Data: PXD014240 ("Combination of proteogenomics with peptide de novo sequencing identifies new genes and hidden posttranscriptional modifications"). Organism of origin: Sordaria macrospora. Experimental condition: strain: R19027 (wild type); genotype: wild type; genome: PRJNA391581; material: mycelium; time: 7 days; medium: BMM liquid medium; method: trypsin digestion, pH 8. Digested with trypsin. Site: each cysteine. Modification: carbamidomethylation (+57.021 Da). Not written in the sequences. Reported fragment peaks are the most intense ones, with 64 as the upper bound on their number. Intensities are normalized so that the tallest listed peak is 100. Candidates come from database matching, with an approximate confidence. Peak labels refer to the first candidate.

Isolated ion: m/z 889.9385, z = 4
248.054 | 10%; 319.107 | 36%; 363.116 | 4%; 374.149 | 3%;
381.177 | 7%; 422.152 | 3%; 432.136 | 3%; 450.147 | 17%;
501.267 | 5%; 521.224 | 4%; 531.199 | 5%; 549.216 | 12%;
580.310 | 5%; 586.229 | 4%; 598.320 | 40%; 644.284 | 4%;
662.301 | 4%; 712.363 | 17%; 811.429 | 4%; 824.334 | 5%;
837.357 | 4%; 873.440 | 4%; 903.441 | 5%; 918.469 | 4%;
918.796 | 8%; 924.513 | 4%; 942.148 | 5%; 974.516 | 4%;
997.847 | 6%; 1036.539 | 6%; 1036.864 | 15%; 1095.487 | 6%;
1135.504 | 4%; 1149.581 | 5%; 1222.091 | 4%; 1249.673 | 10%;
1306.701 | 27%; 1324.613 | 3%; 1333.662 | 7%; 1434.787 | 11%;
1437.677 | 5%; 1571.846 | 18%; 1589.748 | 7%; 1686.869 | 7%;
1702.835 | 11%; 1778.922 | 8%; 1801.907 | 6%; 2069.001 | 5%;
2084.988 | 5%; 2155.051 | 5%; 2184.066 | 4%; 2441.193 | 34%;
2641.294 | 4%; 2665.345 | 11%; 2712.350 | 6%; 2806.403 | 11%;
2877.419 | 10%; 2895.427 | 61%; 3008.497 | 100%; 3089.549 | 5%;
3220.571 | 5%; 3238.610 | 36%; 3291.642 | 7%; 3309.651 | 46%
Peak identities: y5+ 501.27; y6+ +P 598.32; y7+ +N 712.36; y8+ +V 811.43; y9+ +L 924.51; y12+ +PVE 1249.67; y13+ +G 1306.70; y14+ +K 1434.79; y15+ +H 1571.85; y16+ +D 1686.87; y17+ +D 1801.91; y23+ 2441.19; y25++ +PK 1333.66; y26+++ +S 918.47; y27+++ +A 942.15; y28+ +A 2895.43; y29+ +L 3008.50; y30+++ +V 1036.54; y31+ +M 3238.61; y32+ +A 3309.65; b3+ +SCA 319.11; b4+ +M 450.15; b5+ +V 549.22; b6+ +L 662.30; y6-H2O+ 580.31; y27-H2O+ 2806.40; y28-H2O+ 2877.42; y32-H2O+ 3291.64; b4-H2O+ 432.14; b5-H2O+ 531.20; b6-H2O+ 644.28; a4+ 422.15; a5+ 521.22; int. CAM 363.12; int. PPAD 381.18; y26+++ iso1 918.80
Sequence: SCAMVLAASPKPQEGVEDDHKGPVELVNPPADAK
Certainty: 99%
Monoisotopic mass: 3555.7338 Da | Precursor mass error: -2.5 ppm | Backbone bonds with an ion: 20 of 33 | Protein: tRNA-binding domain-containing protein (SMACR_01042, A0A8S8ZTN3) | Species: Sordaria macrospora | Measured neutral mass: 3555.725 Da | Residues whose order the peaks leave open: S1-C2, P10-K11, P12-E17, P23-E25, P30-K34